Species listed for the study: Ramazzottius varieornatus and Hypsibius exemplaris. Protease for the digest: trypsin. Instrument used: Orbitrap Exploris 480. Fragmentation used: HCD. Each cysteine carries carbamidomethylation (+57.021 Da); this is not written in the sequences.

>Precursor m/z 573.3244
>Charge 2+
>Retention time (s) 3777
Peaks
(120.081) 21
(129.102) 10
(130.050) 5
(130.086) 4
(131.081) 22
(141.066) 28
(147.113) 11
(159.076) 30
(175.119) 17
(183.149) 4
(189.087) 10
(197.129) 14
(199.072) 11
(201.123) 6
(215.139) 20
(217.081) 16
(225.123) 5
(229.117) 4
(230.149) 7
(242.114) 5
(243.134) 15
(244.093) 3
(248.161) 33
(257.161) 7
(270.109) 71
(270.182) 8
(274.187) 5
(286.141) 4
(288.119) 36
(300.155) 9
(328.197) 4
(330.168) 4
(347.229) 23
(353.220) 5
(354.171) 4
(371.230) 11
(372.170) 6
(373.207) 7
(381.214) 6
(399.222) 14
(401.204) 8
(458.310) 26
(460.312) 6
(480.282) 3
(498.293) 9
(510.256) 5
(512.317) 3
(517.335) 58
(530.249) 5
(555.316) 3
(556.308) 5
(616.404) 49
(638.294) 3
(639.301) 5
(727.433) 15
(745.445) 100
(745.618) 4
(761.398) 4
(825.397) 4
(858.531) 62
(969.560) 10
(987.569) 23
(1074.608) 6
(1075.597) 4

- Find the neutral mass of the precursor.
  Applying (m/z − 1.00728) × 2 yields 1144.634 Da.

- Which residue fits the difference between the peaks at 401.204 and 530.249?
  The distance between the peaks is 129.045, which fits the residue mass of glutamate (E), 129.043.

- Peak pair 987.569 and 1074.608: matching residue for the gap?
  The gap equals 87.039 and corresponds to serine (S), which has a residue mass of 87.032.

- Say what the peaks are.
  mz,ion
147.11,y1
248.16,y2
347.23,y3
460.31,y4
517.34,y5
616.40,y6
745.45,y7
858.53,y8
987.57,y9
1074.61,y10
159.08,b2
288.12,b3
401.20,b4
530.25,b5
129.10,y1-H2O
130.09,y1-NH3
230.15,y2-H2O
727.43,y7-H2O
969.56,y9-H2O
141.07,b2-H2O
270.11,b3-H2O
131.08,a2
373.21,a4
189.09,int(SE-CO)
199.07,int(SE-H2O)
201.12,int(VT)
215.14,int(EI-CO)
217.08,int(SE)
225.12,int(EI-H2O)
229.12,int(EV)
243.13,int(EI)
270.18,int(VGL)
286.14,int(EVG)
330.17,int(SEI)
371.23,int(GLVT)
399.22,int(IEVG)

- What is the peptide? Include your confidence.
  ASEIEVGLVTK [near certain]

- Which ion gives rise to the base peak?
  That's y7 at m/z 745.445, in other words the last 7 residues (EVGLVTK), charge 1+.

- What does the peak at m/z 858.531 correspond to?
  The peak at m/z 858.531 is y8: the last 8 residues (IEVGLVTK), charge 1+.

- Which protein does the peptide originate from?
  Proteasome subunit alpha type (RvY_18356-1, A0A1D1WB46, Ramazzottius varieornatus), residues 212 to 222.

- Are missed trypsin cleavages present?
  No, none.